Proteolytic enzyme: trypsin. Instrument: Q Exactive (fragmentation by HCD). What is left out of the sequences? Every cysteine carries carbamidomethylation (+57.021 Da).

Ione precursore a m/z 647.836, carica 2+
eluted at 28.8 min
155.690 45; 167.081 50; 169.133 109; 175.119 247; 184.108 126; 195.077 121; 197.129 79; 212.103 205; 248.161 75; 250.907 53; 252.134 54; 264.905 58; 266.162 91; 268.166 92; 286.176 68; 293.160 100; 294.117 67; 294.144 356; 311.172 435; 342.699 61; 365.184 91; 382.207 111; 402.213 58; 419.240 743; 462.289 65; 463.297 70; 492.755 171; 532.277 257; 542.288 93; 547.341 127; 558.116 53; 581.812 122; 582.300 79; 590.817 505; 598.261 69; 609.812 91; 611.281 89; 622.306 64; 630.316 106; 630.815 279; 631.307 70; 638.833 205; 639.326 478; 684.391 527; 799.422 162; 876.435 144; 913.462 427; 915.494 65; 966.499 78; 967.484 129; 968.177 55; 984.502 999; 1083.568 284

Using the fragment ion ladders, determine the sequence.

Precursor neutral mass is 1293.657 Da (m/z 647.836, charge state 2+).

y series, C-terminal end first, starting from the mass of water plus a proton (19.018):
y1 175.119: +156.101 = R
y3 419.240: +244.121 = tentatively F + P, or L/I + M, order unknown
y4 547.341: +128.101 = K
y5 684.391: +137.050 = H
y6 799.422: +115.031 = D
y7 913.462: +114.040 = N
y8 984.502: +71.040 = A
y9 1083.568: +99.066 = V
Delta (MH+ - last y): 211.10 = tentatively N + P, order unknown

b series, reading in from the N-terminus, initial value a proton (1.007):
b2 212.103: +211.096 = tentatively N + P, order unknown
b3 311.172: +99.069 = V
b4 382.207: +71.035 = A
b6 611.281: +229.074 = tentatively D + N, order unknown
b8 876.435: +265.154 = tentatively H + K, order unknown
MH+ - H2O - last b ion: 400.22 = a gap (residues unknown)

What the steps support is <211.096>VANDHK<244.121>R; they leave the rest open.

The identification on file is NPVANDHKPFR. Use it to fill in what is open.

211.096 Da is NP, whose residues add up to 211.096.
244.121 Da is PF, whose residues add up to 244.121.
Whole peptide: calculated 1293.658 Da, measured 1293.657.

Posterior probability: 99%
Interpreted peaks: y1 (175.119), y3 (419.240), y4 (547.341), y5 (684.391), y5^2 (342.699), y6 (799.422), y7 (913.462), y8 (984.502), y8^2 (492.755), y9 (1083.568), y9^2 (542.288), y10^2 (590.817), b2 (212.103), b3 (311.172), b4 (382.207), b6 (611.281), b8 (876.435), y3-NH3 (402.213), y8-H2O (966.499), y8-NH3 (967.484), y10-H2O^2 (581.812), y10-NH3^2 (582.300), b2-NH3 (195.077), b3-H2O (293.160), b3-NH3 (294.144), b4-NH3 (365.184), a2 (184.108), precursor-H2O^2 (638.833), precursor-NH3^2 (639.326), int(PV-CO) (169.133), int(PV) (197.129), int(HK) (266.162), int(PVA) (268.166)